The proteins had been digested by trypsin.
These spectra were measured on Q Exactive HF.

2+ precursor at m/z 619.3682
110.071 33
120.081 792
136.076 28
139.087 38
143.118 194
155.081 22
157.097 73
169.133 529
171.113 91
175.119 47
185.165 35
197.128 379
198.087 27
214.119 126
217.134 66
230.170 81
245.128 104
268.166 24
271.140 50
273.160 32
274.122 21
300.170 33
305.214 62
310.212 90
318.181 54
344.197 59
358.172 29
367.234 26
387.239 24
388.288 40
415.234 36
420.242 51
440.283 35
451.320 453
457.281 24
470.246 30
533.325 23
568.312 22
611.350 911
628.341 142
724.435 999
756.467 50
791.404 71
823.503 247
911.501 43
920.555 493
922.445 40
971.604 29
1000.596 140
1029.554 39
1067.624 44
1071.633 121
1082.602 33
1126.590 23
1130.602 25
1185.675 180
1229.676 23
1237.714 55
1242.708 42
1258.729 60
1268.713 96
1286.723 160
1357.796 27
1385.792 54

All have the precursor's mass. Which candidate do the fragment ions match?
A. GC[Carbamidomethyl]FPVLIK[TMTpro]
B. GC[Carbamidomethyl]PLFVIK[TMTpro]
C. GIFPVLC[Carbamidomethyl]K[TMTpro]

C, sequence GIFPVLC[Carbamidomethyl]K[TMTpro]. For the b and y ions, the match counts are 1 for A, 1 for B and 9 for C.

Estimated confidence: 99%
Peak assignments: y1 +K[TMTpro] = 451.320, y2 +C[Carbamidomethyl] = 611.350, y3 +L = 724.435, y4 +V = 823.503, y5 +P = 920.555, y6 +F = 1067.624, b2 +GI = 171.113, b3 +F = 318.181, b4 +P = 415.234, b3-H2O = 300.170, a2 = 143.118, a4 = 387.239, int(PV-CO) = 169.133, int(PV) = 197.128, int(FP-CO) = 217.134, int(FP) = 245.128, int(LC[Carbamidomethyl]) = 274.122, int(PVL) = 310.212, int(FPV) = 344.197, int(IFPV) = 457.281, int(PVLC[Carbamidomethyl]) = 470.246, immonium F = 120.081, tag ion = 305.214